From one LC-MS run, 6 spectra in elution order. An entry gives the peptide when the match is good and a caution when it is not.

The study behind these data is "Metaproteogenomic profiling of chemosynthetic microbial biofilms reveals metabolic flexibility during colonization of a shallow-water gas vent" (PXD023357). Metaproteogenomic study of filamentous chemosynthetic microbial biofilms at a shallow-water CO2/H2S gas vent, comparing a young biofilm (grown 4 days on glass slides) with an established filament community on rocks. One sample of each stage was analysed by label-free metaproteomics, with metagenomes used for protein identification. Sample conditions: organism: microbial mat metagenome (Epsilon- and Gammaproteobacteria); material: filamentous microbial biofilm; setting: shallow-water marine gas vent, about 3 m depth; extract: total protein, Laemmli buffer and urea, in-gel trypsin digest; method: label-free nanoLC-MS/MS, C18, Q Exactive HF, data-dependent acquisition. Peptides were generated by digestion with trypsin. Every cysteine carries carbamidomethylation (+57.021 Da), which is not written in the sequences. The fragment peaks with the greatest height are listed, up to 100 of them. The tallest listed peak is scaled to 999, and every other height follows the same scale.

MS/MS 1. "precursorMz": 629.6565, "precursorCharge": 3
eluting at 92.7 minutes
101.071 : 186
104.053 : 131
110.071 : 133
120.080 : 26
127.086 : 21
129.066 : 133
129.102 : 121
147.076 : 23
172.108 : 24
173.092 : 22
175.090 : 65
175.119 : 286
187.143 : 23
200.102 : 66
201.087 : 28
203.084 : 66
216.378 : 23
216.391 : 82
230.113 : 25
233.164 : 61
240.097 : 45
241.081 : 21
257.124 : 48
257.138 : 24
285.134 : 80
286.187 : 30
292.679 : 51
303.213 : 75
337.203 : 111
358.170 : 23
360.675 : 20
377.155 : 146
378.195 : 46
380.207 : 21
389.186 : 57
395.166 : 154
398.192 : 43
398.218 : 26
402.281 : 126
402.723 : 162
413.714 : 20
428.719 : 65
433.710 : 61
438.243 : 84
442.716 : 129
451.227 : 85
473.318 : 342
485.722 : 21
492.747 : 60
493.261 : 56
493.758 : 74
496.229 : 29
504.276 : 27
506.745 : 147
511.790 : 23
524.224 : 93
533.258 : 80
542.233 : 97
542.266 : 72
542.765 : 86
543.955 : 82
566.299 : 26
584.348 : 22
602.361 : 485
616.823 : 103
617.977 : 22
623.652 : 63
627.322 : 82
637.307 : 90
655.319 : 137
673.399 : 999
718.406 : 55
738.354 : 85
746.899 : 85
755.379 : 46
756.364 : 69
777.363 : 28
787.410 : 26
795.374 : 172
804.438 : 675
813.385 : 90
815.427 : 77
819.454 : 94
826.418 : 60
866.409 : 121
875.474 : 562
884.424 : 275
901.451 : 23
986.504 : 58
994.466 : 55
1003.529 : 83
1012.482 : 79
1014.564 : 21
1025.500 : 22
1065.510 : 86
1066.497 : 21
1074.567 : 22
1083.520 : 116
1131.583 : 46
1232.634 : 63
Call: EQHFITGAQAMAEAVKR
Probability correct: 99%
Alternative assignments: n/a
Theoretical neutral mass: 1885.9469 Da | Matched intensity: 88%
Identified fragments: 175.119 = y1+, 303.213 = y2+, 402.281 = y3+, 473.318 = y4+, 602.361 = y5+, 673.399 = y6+, 337.203 = y6++, 804.438 = y7+, 402.723 = y7++, 875.474 = y8+, 438.243 = y8++, 1003.529 = y9+, 1074.567 = y10+, 1131.583 = y11+, 566.299 = y11++, 1232.634 = y12+, 616.823 = y12++, 746.899 = y14++, 815.427 = y15++, 543.955 = y15+++, 395.166 = b3+, 542.233 = b4+, 655.319 = b5+, 756.364 = b6+, 813.385 = b7+, 884.424 = b8+, 442.716 = b8++, 1012.482 = b9+, 506.745 = b9++, 1083.520 = b10+, 542.266 = b10++, 286.187 = y2-NH3+, 584.348 = y5-H2O+, 292.679 = y5-H2O++, 787.410 = y7-NH3+, 986.504 = y9-NH3+, 493.261 = y9-H2O++, 493.758 = y9-NH3++, 240.097 = b2-H2O+, 241.081 = b2-NH3+, 377.155 = b3-H2O+, 524.224 = b4-H2O+, 637.307 = b5-H2O+, 738.354 = b6-H2O+, 795.374 = b7-H2O+, 398.192 = b7-H2O++, 866.409 = b8-H2O+, 433.710 = b8-H2O++, 994.466 = b9-H2O+, 1065.510 = b10-H2O+, 1066.497 = b10-NH3+, 533.258 = b10-H2O++, 230.113 = a2+, 627.322 = a5+, 623.652 = precursor-H2O+++, 129.066 = internal GA, 172.108 = internal AQ-CO, 173.092 = internal AE-CO, 175.090 = internal AM-CO, 200.102 = internal AQ, 201.087 = internal AE, 203.084 = internal AM, 257.124 = internal GAQ, 257.138 = internal HF-CO, 285.134 = internal HF, 358.170 = internal TGAQ, 398.218 = internal HFI, 101.071 = imm. Q, 104.053 = imm. M, 110.071 = imm. H, 120.080 = imm. F, 542.765 = b10++ 13C

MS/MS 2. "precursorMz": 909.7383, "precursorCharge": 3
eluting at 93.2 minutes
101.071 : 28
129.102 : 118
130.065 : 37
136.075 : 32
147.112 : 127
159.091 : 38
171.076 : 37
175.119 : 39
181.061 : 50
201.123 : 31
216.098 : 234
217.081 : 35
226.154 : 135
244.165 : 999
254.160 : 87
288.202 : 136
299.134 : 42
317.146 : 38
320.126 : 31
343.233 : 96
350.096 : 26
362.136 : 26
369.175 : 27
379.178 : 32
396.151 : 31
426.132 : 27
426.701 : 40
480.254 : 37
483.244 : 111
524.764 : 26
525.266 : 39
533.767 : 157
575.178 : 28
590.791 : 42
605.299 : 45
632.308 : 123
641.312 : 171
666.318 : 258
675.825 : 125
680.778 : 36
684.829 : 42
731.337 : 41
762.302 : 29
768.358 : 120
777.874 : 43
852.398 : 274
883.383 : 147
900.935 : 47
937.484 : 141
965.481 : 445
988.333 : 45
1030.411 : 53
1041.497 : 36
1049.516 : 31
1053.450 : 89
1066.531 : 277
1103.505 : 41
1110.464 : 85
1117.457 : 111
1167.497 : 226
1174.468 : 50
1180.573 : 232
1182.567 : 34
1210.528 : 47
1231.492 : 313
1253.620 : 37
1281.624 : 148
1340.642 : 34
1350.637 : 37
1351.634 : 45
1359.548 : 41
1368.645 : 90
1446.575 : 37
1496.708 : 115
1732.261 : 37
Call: RPPEGEWLTNTSQGGSM(ox)DYM(ox)DVPK
Probability correct: 99%
Alternative assignments: n/a
Theoretical neutral mass: 2726.1952 Da | Matched intensity: 84%
Identified fragments: 147.112 = y1+, 244.165 = y2+, 343.233 = y3+, 605.299 = y5+, 768.358 = y6+, 883.383 = y7+, 1030.411 = y8+, 1117.457 = y9+, 1174.468 = y10+, 1231.492 = y11+, 1359.548 = y12+, 1446.575 = y13+, 254.160 = b2+, 480.254 = b4+, 666.318 = b6+, 852.398 = b7+, 426.701 = b7++, 965.481 = b8+, 483.244 = b8++, 1066.531 = b9+, 533.767 = b9++, 1180.573 = b10+, 590.791 = b10++, 1281.624 = b11+, 641.312 = b11++, 1368.645 = b12+, 684.829 = b12++, 1496.708 = b13+, 129.102 = y1-H2O+, 226.154 = y2-H2O+, 1167.497 = y11-CH4SO+, 524.764 = b9-H2O++, 632.308 = b11-H2O++, 1350.637 = b12-H2O+, 1351.634 = b12-NH3+, 675.825 = b12-H2O++, 1053.450 = b19-NH3++, 937.484 = a8+, 1253.620 = a11+, 216.098 = internal TN, 299.134 = internal TNT-H2O, 317.146 = internal TNT, 362.136 = internal M(ox)DV, 426.132 = internal M(ox)DY, 101.071 = imm. Q, 136.075 = imm. Y, 159.091 = imm. W

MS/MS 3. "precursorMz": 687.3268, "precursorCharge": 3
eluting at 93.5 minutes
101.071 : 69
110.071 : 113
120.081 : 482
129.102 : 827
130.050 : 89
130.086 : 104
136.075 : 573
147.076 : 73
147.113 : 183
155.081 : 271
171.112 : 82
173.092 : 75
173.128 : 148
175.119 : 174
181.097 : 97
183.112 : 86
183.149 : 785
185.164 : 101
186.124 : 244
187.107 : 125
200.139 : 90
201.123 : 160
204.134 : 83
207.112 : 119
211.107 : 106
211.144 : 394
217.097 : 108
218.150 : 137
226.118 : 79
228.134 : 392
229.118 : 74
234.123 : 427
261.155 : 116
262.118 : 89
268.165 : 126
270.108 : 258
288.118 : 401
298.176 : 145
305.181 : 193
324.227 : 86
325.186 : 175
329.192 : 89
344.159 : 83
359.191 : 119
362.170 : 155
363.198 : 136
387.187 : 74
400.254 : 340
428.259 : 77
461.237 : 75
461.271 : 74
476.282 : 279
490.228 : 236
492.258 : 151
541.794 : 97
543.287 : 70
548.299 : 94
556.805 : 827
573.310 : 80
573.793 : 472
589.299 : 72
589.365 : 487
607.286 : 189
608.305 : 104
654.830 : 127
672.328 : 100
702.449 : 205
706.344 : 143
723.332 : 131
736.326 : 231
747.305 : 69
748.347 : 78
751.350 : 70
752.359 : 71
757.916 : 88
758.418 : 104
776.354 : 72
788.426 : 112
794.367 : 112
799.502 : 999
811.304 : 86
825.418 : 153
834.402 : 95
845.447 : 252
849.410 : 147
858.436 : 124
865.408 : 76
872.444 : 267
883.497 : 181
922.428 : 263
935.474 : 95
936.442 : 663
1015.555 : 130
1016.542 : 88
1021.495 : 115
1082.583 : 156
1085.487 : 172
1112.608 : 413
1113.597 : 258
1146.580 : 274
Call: ATDVPTYVQYGAADM(ox)GVTGK
Probability correct: 99%
Alternative assignments: n/a
Theoretical neutral mass: 2058.9568 Da | Matched intensity: 26%
Identified fragments: 147.113 = y1+, 204.134 = y2+, 305.181 = y3+, 461.271 = y5+, 608.305 = y6+, 723.332 = y7+, 362.170 = y7++, 794.367 = y8+, 865.408 = y9+, 922.428 = y10+, 1085.487 = y11+, 173.092 = b2+, 288.118 = b3+, 387.187 = b4+, 748.347 = b7+, 129.102 = y1-H2O+, 130.086 = y1-NH3+, 186.124 = y2-H2O+, 187.107 = y2-NH3+, 776.354 = y8-H2O+, 858.436 = y10-CH4SO+, 1021.495 = y11-CH4SO+, 155.081 = b2-H2O+, 270.108 = b3-H2O+, 359.191 = a4+, 101.071 = imm. Q, 136.075 = imm. Y

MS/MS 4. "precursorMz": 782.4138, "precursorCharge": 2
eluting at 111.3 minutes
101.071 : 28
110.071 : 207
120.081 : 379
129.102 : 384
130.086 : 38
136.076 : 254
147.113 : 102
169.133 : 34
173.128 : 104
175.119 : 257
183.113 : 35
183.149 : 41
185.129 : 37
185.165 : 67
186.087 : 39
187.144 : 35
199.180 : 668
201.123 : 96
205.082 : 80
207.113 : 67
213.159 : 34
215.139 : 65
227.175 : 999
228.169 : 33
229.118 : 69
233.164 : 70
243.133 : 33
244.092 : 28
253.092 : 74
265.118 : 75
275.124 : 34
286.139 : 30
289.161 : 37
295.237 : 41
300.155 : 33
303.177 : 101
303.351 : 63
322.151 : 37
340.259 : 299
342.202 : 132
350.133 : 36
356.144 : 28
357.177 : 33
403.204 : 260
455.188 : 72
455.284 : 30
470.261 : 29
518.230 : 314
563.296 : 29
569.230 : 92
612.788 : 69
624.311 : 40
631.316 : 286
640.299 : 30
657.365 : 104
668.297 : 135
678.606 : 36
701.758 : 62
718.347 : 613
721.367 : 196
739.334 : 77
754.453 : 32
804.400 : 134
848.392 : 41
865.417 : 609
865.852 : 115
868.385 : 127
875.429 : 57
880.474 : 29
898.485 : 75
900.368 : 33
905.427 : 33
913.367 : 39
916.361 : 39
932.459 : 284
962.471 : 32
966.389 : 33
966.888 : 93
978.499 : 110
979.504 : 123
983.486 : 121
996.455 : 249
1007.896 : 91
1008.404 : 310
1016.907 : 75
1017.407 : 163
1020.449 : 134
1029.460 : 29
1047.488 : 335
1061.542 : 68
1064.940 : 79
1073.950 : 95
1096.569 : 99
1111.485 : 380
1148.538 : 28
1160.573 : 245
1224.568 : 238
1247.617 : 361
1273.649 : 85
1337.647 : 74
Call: ILILDGAM(ox)GTM(ox)IQR
Probability correct: 99%
Alternative assignments: n/a
Theoretical neutral mass: 1562.8160 Da | Matched intensity: 38%
Identified fragments: 175.119 = y1+, 303.177 = y2+, 563.296 = y4+, 721.367 = y6+, 996.455 = y9+, 1111.485 = y10+, 1224.568 = y11+, 612.788 = y11++, 1337.647 = y12+, 227.175 = b2+, 340.259 = b3+, 657.365 = y6-CH4SO+, 804.400 = y7-CH4SO+, 932.459 = y9-CH4SO+, 1047.488 = y10-CH4SO+, 1160.573 = y11-CH4SO+, 1273.649 = y12-CH4SO+, 199.180 = a2+, 244.092 = internal DGA, 286.139 = internal LDG, 342.202 = internal ILD, 357.177 = internal LDGA, 455.284 = internal LILD, 101.071 = imm. Q

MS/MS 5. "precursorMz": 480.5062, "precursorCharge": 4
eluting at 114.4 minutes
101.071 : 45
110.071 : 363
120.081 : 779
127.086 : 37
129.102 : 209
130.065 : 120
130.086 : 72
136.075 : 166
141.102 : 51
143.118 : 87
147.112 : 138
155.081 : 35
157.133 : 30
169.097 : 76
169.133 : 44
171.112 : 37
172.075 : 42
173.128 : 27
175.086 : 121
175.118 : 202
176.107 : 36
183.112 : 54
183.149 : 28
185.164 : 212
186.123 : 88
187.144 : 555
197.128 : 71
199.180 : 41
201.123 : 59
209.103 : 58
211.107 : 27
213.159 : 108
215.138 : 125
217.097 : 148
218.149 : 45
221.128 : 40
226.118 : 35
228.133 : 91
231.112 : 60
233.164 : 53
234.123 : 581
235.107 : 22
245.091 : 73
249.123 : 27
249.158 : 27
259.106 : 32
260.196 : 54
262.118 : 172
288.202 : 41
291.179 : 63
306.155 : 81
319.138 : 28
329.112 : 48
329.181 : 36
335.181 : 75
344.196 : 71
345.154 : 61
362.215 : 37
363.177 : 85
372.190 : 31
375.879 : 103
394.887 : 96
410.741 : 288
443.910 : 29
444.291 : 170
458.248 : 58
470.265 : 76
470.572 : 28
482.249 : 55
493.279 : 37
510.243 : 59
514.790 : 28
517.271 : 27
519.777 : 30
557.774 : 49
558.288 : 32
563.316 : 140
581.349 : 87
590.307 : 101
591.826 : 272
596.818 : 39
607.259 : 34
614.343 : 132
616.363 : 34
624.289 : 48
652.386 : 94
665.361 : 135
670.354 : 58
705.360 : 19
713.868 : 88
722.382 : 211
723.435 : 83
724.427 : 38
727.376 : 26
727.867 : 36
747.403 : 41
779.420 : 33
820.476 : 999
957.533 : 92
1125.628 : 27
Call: NFTLNFGPAHPAAHGVLR
Probability correct: 99%
Alternative assignments: n/a
Theoretical neutral mass: 1917.9962 Da | Matched intensity: 68%
Identified fragments: 175.118 = y1+, 288.202 = y2+, 444.291 = y4+, 581.349 = y5+, 291.179 = y5++, 652.386 = y6+, 362.215 = y7++, 820.476 = y8+, 410.741 = y8++, 957.533 = y9+, 514.790 = y10++, 1125.628 = y11+, 563.316 = y11++, 375.879 = y11+++, 591.826 = y12++, 394.887 = y12+++, 665.361 = y13++, 443.910 = y13+++, 722.382 = y14++, 262.118 = b2+, 713.868 = y14-NH3++, 245.091 = b2-NH3+, 345.154 = b3-H2O+, 234.123 = a2+, 127.086 = internal GP-CO, 141.102 = internal PA-CO, 155.081 = internal GP, 169.097 = internal PA, 185.164 = internal VL-CO, 187.144 = internal TL-CO, 197.128 = internal TL-H2O, 209.103 = internal AH, 213.159 = internal VL, 215.138 = internal TL, 221.128 = internal FT-CO, 226.118 = internal GPA, 228.133 = internal LN, 231.112 = internal FT-H2O, 249.123 = internal FT, 306.155 = internal PAH, 319.138 = internal NFG, 329.181 = internal TLN, 363.177 = internal GPAH, 110.071 = imm. H, 120.081 = imm. F

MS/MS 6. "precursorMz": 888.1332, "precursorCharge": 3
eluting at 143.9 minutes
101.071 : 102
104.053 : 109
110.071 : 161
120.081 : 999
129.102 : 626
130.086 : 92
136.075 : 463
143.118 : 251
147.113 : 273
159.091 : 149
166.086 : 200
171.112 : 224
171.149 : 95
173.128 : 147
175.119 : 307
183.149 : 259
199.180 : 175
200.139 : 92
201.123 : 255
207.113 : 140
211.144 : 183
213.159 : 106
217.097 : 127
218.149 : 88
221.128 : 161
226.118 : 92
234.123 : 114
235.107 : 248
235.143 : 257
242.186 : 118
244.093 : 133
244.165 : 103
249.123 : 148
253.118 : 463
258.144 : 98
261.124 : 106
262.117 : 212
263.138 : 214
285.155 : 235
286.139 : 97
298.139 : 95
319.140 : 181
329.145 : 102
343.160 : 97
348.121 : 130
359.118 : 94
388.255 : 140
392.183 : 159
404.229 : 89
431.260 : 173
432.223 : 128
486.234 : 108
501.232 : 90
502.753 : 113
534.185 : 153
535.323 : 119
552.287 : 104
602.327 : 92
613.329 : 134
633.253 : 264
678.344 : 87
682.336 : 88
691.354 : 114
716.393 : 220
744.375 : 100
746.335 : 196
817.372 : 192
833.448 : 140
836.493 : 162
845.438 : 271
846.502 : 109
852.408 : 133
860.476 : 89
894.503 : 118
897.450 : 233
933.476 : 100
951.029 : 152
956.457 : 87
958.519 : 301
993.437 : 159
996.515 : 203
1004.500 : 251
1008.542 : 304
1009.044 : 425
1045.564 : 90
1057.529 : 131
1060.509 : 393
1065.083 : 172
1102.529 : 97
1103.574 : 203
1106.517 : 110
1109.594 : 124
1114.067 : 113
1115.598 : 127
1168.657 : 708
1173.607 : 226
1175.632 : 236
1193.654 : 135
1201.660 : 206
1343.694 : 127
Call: VYEVGKEQAVLM(ox)MPILEGLDGVQK
Probability correct: 75%
Alternative assignments: VYEVGKEQAVLMM(ox)PILEGLDGVQK [25%]
Same sequence; the site is what is uncertain.
Identified fragments (top candidate): 147.113 = y1+, 431.260 = y4+, 716.393 = y7+, 845.438 = y8+, 958.519 = y9+, 1168.657 = y11+, 263.138 = b2+, 392.183 = b3+, 933.476 = b8+, 1004.500 = b9+, 502.753 = b9++, 1103.574 = b10+, 552.287 = b10++, 682.336 = b12++, 129.102 = y1-H2O+, 130.086 = y1-NH3+, 258.144 = y2-NH3+, 235.143 = a2+, 285.155 = internal GVQ, 286.139 = internal EVG, 329.145 = internal EQA, 343.160 = internal GLDG, 101.071 = imm. Q, 104.053 = imm. M, 136.075 = imm. Y